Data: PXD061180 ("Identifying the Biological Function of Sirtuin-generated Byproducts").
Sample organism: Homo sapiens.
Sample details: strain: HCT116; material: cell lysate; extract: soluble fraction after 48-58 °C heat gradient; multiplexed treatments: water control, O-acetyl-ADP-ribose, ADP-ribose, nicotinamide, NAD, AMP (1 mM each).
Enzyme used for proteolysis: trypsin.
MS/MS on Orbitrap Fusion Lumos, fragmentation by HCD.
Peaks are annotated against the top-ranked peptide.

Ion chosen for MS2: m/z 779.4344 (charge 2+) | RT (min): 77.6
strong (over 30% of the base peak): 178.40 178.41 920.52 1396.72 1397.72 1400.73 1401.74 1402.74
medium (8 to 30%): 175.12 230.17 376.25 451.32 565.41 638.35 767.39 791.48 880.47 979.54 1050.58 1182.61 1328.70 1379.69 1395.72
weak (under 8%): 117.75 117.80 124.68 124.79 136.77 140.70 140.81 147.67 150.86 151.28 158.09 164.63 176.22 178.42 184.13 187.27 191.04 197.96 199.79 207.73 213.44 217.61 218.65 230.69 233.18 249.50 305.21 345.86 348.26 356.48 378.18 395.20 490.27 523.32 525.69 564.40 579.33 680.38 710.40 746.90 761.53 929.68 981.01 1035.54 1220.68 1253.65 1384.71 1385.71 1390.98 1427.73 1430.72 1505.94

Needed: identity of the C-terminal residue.
Arginine (R).

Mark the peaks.
y8: 920.52
b5: 880.47
b4: 767.39
y7: 791.48
b7: 1050.58
b1: 376.25
b3: 638.35
y1: 175.12
y10: 1182.61
b6: 979.54
tag ion: 305.21
y4-H2O: 490.27
b2: 523.32
y3-NH3: 378.18
y3: 395.20
y5: 579.33
b9: 1220.68
y9: 1035.54
a1: 348.26
y1-NH3: 158.09

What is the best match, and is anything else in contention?
(+304.21)-AFDEIVALGYR (99%)

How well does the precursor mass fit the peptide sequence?
The calculated m/z is 779.4334, so the error is +1.2 ppm.

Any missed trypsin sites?
Count: 0.